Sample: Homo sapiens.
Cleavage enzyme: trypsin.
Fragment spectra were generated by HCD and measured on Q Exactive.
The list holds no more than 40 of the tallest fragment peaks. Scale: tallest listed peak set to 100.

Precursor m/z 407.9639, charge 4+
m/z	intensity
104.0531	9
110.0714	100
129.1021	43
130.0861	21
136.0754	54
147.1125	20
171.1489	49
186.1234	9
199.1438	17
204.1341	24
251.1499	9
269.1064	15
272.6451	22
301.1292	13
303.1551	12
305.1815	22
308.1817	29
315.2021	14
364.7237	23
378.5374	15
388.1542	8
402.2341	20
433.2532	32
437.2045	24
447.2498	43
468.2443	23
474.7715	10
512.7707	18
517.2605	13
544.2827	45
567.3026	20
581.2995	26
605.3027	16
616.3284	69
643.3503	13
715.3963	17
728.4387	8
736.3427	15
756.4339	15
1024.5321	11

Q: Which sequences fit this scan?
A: SRKGDVLHMHYTGK
How sure: 0.99
Competing matches: n/a

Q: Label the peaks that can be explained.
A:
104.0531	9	M immonium
110.0714	100	H immonium
129.1021	43	y1-H2O+
130.0861	21	y1-NH3+
136.0754	54	Y immonium
147.1125	20	y1+
171.1489	49	unassigned
186.1234	9	y2-H2O+
199.1438	17	unassigned
204.1341	24	y2+
251.1499	9	internal-LH
269.1064	15	internal-HM
272.6451	22	b5++
301.1292	13	internal-HY
303.1551	12	y5++
305.1815	22	y3+
308.1817	29	unassigned
315.2021	14	unassigned
364.7237	23	unassigned
378.5374	15	unassigned
388.1542	8	unassigned
402.2341	20	unassigned
433.2532	32	unassigned
437.2045	24	y7++
447.2498	43	b8++
468.2443	23	y4+
474.7715	10	unassigned
512.7707	18	b9++
517.2605	13	unassigned
544.2827	45	b5+
567.3026	20	unassigned
581.2995	26	b10++
605.3027	16	y5+
616.3284	69	unassigned
643.3503	13	b6+
715.3963	17	unassigned
728.4387	8	a7+
736.3427	15	y6+
756.4339	15	b7+
1024.5321	11	b9+